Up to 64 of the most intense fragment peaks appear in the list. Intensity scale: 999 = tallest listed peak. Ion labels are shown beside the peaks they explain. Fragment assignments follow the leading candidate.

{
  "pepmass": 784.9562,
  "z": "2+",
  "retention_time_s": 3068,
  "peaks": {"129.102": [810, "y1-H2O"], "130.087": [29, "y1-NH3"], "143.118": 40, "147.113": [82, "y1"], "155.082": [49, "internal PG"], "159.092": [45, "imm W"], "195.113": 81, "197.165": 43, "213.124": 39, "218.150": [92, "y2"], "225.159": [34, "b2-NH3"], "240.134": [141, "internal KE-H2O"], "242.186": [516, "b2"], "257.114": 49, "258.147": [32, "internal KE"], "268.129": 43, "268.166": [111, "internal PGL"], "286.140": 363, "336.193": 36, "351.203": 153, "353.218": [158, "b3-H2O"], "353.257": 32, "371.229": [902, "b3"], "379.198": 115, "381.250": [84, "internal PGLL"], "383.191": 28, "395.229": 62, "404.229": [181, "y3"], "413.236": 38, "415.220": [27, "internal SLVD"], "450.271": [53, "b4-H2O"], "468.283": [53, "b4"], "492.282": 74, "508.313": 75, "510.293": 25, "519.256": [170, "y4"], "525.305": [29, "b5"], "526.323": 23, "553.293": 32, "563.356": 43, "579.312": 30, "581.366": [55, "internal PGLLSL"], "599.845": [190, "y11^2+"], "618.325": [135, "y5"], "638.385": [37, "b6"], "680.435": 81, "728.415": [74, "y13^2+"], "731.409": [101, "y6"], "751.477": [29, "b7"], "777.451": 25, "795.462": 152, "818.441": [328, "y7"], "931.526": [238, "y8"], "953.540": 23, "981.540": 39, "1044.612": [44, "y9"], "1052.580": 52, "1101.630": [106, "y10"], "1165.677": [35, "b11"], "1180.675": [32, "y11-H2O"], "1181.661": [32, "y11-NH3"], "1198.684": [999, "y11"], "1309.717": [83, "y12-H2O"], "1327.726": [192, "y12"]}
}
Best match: LKEPGLLSLVDWAK
Assignment confidence: 0.99
Mods: none; Chemical formula: C74H121N17O20; Precursor mass error: +0.3 ppm; Share of listed intensity explained: 78%; Stretches of unproven order: none

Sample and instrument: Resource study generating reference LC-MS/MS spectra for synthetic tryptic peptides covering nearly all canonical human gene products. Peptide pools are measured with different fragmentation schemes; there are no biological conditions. Sample details: run type: standard. Fragmentation used: HCD. Material: synthetic peptides.